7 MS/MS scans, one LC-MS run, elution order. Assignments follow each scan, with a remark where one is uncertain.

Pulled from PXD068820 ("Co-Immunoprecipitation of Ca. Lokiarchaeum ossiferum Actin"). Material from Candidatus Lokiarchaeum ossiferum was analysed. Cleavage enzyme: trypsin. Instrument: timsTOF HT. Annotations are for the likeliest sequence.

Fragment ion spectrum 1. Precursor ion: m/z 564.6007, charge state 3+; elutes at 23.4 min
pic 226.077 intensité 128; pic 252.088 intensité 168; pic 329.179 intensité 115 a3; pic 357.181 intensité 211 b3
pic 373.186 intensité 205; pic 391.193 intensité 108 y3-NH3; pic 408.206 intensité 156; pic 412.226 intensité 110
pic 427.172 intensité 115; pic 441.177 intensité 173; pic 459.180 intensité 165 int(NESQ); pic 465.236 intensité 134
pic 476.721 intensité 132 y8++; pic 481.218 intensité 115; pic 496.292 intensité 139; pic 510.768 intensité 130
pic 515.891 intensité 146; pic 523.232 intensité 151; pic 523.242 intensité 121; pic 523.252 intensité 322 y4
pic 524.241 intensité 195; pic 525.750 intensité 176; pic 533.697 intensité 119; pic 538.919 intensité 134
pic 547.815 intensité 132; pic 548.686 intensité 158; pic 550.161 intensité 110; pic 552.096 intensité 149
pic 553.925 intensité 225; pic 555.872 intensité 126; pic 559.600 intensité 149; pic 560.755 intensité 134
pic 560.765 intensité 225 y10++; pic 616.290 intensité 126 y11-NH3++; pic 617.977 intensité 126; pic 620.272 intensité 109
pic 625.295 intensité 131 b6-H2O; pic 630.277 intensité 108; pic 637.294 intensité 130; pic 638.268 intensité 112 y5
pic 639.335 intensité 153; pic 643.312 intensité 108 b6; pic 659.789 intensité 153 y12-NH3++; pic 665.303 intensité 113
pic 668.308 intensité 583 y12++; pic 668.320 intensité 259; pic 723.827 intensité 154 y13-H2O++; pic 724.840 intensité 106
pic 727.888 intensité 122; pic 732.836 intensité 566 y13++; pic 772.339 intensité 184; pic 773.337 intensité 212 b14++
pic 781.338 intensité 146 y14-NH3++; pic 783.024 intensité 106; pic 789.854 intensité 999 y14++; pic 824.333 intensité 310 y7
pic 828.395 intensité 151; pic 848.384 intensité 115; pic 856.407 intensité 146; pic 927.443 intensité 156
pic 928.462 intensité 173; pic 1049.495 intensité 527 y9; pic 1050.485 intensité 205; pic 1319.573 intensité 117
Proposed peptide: LNESQAPKADN[+0.9840]N[+0.9840]FNK
Probability: 0.60
Runners-up: LNESQAPKADN[+0.9840]NFN[+0.9840]K (confidence 0.25)
Too few site-determining ions to place the modification firmly.
Protein match: Immunoglobulin G-binding protein A (spa, P38507); Observed mass: 1690.780 Da

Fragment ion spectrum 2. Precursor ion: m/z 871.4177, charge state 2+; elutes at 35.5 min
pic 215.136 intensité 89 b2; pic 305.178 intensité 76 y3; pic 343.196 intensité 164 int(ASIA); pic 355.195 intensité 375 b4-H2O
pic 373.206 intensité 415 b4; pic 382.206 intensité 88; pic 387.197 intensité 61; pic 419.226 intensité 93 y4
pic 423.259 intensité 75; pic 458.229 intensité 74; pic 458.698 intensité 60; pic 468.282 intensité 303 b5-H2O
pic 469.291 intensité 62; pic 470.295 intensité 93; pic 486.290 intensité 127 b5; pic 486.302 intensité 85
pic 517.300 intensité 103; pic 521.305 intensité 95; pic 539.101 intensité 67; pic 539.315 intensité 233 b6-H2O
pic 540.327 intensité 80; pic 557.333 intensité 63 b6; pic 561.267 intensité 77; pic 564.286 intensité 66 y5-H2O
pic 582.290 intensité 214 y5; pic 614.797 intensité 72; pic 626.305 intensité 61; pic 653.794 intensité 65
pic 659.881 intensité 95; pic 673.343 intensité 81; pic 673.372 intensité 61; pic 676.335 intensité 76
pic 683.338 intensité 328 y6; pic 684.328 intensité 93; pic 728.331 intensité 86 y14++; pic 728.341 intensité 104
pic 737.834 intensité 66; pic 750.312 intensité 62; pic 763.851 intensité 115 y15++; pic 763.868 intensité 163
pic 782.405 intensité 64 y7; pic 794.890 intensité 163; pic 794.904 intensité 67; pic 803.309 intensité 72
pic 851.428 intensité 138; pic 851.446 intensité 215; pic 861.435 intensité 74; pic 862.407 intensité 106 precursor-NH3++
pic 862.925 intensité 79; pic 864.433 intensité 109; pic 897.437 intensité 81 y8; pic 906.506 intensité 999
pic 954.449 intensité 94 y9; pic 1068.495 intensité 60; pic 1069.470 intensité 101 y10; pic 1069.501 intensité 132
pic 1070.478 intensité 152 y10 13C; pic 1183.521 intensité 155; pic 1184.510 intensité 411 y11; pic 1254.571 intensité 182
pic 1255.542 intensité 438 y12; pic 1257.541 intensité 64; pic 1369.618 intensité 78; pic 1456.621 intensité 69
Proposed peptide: TLASIADN[+0.9840]GDVTYNGTK via the M+1 peak
Probability: 0.90
Mods: deamidation on N8; Protein match: Crotonobetainyl-CoA reductase (NEF87_003131, A0ABY6HW85); Observed mass: 1740.821 Da (M+1 peak)

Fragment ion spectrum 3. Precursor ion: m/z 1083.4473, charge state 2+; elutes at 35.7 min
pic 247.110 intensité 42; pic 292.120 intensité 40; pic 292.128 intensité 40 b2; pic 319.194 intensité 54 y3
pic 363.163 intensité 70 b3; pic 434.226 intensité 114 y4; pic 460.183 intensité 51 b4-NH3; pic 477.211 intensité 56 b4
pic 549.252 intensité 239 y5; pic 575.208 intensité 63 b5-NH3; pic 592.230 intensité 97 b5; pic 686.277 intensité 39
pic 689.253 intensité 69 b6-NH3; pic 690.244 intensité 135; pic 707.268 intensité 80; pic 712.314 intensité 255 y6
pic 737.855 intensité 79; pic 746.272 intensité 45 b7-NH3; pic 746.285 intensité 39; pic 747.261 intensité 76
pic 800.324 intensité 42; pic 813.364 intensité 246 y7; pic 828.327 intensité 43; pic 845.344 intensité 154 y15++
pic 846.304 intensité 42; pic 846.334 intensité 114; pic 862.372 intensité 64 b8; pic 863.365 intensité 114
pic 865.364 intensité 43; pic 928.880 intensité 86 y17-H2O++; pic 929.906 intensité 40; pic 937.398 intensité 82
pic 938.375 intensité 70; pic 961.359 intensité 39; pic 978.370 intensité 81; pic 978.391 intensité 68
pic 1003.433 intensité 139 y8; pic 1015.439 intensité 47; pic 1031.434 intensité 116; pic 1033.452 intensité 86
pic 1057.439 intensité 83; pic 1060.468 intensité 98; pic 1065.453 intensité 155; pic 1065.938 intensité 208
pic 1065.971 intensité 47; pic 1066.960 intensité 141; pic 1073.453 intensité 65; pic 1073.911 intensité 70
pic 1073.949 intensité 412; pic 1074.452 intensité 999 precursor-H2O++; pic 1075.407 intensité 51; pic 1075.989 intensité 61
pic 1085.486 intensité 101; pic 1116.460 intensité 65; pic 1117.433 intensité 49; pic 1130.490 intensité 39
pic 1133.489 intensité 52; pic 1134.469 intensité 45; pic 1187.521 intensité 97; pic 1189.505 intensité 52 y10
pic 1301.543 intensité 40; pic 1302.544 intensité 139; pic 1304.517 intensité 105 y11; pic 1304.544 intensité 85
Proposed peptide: QYANDNGVDGEW[+3.9949]TYDDATK
Probability: 0.90
Mods: oxidation to kynurenine on W12; Protein match: Immunoglobulin G-binding protein G (spg, P06654); Observed mass: 2164.880 Da

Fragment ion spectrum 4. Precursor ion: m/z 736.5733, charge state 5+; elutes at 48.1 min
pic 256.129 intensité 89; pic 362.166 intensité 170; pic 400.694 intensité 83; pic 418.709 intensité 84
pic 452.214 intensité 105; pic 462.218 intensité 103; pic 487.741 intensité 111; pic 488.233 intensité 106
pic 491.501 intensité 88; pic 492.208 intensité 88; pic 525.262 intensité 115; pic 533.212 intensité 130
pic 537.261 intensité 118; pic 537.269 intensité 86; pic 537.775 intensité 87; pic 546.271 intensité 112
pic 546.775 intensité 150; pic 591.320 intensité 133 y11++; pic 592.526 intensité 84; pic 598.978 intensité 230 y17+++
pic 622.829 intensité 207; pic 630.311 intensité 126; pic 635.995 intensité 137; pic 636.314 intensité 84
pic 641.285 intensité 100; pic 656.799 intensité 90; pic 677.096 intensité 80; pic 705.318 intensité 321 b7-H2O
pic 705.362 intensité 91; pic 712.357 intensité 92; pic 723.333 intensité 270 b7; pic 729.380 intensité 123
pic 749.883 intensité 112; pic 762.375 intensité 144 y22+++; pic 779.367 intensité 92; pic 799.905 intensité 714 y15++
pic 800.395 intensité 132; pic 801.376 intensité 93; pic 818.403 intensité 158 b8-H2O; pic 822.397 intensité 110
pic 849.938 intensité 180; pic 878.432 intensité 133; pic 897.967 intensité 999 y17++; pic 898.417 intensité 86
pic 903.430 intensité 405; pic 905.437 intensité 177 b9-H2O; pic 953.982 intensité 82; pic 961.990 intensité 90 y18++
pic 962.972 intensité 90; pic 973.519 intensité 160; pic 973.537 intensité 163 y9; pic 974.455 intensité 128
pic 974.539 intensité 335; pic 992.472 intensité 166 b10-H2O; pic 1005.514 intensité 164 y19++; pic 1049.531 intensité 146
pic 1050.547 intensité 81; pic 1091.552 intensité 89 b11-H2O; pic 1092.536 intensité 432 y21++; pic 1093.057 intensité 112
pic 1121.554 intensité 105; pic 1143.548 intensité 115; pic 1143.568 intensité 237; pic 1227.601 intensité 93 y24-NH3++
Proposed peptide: QSSGLYSLSSVVSVTSSSQPVTCNVAHPATNTKVDK
Probability: 0.90
Mods: none; Observed mass: 3677.830 Da

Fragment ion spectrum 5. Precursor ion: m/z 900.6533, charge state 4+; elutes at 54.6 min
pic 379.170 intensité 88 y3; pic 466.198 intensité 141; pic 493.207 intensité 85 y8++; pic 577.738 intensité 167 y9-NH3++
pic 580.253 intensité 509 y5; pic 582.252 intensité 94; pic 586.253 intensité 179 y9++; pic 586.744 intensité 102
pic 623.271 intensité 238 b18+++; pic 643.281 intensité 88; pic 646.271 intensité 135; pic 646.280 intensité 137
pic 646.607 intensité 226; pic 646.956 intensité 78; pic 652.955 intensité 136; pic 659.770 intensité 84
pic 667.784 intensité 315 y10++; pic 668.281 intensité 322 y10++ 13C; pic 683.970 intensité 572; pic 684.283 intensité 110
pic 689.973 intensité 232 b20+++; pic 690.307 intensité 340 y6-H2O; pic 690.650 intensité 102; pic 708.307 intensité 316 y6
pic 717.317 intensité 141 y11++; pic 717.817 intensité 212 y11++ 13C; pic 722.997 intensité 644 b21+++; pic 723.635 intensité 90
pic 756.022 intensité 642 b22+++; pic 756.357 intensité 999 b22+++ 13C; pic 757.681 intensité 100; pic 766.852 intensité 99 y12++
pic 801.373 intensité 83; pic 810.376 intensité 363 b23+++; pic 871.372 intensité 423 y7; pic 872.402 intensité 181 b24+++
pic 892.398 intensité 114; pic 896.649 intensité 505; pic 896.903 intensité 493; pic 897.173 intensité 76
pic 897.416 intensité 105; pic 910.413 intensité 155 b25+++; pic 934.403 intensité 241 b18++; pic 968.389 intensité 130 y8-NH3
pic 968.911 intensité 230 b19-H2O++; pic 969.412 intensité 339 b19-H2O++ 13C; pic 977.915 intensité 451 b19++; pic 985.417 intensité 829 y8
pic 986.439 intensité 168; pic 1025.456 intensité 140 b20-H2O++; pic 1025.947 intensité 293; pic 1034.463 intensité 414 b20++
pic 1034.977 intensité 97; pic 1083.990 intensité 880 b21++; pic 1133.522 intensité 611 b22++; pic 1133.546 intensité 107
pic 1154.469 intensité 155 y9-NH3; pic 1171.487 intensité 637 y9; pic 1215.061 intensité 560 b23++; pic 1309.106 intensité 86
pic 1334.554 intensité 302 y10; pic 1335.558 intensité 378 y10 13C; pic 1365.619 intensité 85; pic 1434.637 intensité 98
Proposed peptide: MYFLTAHHCGM[+15.9949]GTASTAASIVVYWNYQNSTCR
Probability: 0.70
Runners-up: M[+15.9949]YFLTAHHCGMGTASTAASIVVYWNYQNSTCR (confidence 0.10); MYFLTAH[+15.9949]HCGMGTASTAASIVVYWNYQNSTCR (confidence 0.05); MYFLTAHH[+15.9949]CGMGTASTAASIVVYWNYQNSTCR (confidence 0.05)
Too few site-determining ions to place the modification firmly.
Protein match: Protease 1 (P15636); Observed mass: 3598.584 Da

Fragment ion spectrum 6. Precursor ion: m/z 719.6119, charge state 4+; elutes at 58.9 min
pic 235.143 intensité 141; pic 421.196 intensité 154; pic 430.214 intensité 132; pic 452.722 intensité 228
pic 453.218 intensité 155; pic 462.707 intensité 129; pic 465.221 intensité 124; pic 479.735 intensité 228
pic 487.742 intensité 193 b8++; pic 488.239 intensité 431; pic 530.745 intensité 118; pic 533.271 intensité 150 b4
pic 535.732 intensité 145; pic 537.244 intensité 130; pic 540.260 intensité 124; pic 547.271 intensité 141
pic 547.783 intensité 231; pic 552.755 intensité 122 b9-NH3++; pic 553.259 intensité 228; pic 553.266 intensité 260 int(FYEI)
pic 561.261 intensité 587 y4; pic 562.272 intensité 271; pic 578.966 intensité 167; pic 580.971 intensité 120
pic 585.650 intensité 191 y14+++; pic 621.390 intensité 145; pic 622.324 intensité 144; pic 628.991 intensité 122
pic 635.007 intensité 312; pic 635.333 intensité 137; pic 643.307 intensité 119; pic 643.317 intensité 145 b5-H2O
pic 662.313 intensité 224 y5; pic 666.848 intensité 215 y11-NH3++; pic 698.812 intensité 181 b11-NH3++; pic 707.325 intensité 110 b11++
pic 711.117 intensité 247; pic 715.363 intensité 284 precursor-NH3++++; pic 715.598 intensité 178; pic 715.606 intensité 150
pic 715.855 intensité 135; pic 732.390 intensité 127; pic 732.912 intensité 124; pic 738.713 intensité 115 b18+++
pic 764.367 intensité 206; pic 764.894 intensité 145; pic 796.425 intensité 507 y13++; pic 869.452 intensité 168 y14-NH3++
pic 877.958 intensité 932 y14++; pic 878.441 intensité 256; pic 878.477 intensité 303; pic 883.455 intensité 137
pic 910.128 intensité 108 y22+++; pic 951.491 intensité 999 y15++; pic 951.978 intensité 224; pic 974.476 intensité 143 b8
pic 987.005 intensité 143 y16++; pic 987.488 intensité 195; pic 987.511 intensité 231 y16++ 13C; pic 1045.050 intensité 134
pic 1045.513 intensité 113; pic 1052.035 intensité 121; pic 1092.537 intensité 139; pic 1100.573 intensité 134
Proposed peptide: FNK[+14.0157]EQQNAFYEILHLPNLTEEQR
Probability: 0.20
Runners-up: FNKE[+14.0157]QQNAFYEILHLPNLTEEQR (confidence 0.20)
Too few site-determining ions to place the modification firmly.
Observed mass: 2874.418 Da

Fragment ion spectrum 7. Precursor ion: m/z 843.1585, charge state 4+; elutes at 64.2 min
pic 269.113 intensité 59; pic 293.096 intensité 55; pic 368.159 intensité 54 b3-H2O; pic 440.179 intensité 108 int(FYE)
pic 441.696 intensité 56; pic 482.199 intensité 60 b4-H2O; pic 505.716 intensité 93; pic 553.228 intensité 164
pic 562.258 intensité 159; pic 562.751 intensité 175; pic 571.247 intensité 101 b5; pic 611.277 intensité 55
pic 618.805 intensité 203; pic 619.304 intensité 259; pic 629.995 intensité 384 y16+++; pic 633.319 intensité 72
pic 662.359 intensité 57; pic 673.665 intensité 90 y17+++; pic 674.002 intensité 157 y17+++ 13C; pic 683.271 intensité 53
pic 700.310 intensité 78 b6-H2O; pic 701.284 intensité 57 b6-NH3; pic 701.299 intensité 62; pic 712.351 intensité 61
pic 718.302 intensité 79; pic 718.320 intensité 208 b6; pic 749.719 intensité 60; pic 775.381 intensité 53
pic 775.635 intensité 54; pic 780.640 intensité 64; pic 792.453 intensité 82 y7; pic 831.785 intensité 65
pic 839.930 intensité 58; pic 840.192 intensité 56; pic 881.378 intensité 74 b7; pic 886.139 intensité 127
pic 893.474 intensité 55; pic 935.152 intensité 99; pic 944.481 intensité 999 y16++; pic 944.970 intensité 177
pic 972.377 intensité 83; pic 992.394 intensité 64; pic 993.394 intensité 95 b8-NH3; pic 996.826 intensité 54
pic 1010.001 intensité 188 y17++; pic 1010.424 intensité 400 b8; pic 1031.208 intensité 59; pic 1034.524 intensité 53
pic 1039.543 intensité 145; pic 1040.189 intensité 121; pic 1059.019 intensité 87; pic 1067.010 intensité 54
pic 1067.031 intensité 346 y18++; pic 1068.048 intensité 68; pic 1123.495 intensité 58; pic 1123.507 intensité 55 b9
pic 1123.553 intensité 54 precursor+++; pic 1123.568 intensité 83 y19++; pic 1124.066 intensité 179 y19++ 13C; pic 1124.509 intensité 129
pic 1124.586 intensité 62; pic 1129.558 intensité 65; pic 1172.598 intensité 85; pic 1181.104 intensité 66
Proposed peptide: EQQNAFYEILNMPNLNEEQ[+0.9840]RNGFIQSLK via the M+1 peak
Probability: 0.40
Runners-up: EQQNAFYEILN[+0.9840]MPNLNEEQRN[+0.9840]GFIQSLK (confidence 0.30); EQQNAFYEILN[+0.9840]MPN[+0.9840]LNEEQRNGFIQSLK (confidence 0.05); EQQNAFYEILN[+0.9840]MPNLN[+0.9840]EEQRNGFIQSLK (confidence 0.05)
Observed mass: 3368.605 Da (M+1 peak)